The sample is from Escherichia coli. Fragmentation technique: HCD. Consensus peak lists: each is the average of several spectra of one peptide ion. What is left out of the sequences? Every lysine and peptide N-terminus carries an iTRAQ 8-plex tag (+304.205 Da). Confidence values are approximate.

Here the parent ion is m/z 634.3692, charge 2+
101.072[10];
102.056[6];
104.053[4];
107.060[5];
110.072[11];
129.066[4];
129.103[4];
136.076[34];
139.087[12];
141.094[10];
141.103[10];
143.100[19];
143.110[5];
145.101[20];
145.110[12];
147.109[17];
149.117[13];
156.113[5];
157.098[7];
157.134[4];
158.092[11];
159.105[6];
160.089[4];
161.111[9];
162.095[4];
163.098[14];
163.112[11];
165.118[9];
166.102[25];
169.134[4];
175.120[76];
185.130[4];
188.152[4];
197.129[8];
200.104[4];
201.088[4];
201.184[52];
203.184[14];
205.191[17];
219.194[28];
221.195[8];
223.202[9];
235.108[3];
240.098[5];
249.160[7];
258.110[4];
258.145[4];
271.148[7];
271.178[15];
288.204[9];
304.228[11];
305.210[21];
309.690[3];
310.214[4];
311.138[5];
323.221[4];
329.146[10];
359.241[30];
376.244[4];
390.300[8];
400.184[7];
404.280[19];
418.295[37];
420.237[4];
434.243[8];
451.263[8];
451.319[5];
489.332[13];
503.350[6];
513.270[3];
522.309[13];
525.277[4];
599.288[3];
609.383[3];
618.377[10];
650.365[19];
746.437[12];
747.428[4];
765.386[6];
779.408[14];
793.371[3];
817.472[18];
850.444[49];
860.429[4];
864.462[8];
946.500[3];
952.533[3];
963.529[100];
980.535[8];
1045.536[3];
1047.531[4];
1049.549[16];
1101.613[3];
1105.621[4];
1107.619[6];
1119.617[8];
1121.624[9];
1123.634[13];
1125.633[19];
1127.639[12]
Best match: LAEQAYIR
ID confidence: probable, 90%
Runners-up: VVYAGN(+0.98)ALR - outside chance, 5%
More than one sequence is compatible with the scan.
Modifications: only the fixed ones | Theoretical neutral mass: 1266.7239 Da | Share of listed intensity explained: 36% | Bond coverage: 7 of 7 | Order not shown by the fragments: none
Annotated peaks (first sequence):
175.120  y_1
850.444  y_7
418.295  b_1
136.076  imm Y
305.210  whole tag
650.365  y_5
817.472  b_5
271.178  y_2-NH3
779.408  y_6
489.332  b_2
522.309  y_4
746.437  b_4
158.092  y_1-NH3
618.377  b_3
329.146  int AEQ
101.072  imm Q
288.204  y_2
451.263  y_3
980.535  b_6
390.300  a_1
434.243  y_3-NH3
400.184  int AEQA
102.056  imm E
311.138  int AEQ-H2O
747.428  b_4 isotope
952.533  a_6